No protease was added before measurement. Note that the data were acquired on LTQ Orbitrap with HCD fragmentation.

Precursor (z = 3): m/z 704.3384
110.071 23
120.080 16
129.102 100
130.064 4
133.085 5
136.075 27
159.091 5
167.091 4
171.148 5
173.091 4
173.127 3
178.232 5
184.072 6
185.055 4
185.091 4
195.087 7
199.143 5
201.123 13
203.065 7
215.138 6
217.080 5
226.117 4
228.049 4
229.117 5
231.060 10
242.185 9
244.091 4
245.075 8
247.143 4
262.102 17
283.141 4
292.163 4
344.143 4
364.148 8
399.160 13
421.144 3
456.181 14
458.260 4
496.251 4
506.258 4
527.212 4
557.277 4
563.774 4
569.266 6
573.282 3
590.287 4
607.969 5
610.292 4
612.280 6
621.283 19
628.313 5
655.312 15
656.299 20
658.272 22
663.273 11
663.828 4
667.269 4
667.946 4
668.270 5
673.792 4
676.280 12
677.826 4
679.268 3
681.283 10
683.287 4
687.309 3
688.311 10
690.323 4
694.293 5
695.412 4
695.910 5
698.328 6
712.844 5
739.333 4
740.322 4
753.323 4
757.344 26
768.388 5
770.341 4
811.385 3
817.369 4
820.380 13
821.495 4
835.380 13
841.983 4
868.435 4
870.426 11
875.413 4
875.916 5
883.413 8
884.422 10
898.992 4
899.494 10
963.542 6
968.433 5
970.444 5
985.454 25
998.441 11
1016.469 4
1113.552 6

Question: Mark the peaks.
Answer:
262.102	y2
399.160	y3
456.181	y4
569.266	y5
656.299	y6
757.344	y7
870.426	y8
985.454	y9
1113.552	y10
557.277	y10++
820.380	y14++
884.422	y15++
231.060	b2
344.143	b3
573.282	b5
688.311	b6
835.380	b7
998.441	b8
563.774	b9++
621.283	b10++
677.826	b11++
244.091	y2-H2O
245.075	y2-NH3
739.333	y7-H2O
740.322	y7-NH3
968.433	y9-NH3
875.413	y15-H2O++
875.916	y15-NH3++
817.369	b7-H2O
612.280	b10-H2O++
203.065	a2
970.444	a8
698.328	prec-H2O+++
167.091	internal-GH-CO
173.127	internal-SL-CO
195.087	internal-GH
201.123	internal-SL
215.138	internal-LT
217.080	internal-TD
229.117	internal-DL
242.185	internal-LK
292.163	internal-YK
364.148	internal-TDF
458.260	internal-DLKT
527.212	internal-TDFY
110.071	H immonium
120.080	F immonium
136.075	Y immonium

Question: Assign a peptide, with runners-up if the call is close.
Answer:
* DDLKTDFYKDLTSLGHNE: 99%

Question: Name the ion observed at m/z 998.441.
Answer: The ion b8 gives the peak at m/z 998.441; it corresponds to the first 8 residues (DDLKTDFY), charge 1+.

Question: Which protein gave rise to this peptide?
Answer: Complement component C6 (C6, P13671), residues 248 to 265.

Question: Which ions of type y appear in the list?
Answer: y2, y3, y4, y5, y6, y7, y8, y9, y10, y14 and y15.

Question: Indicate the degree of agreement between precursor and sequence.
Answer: Error +3.7 ppm vs. calculated m/z 704.3358.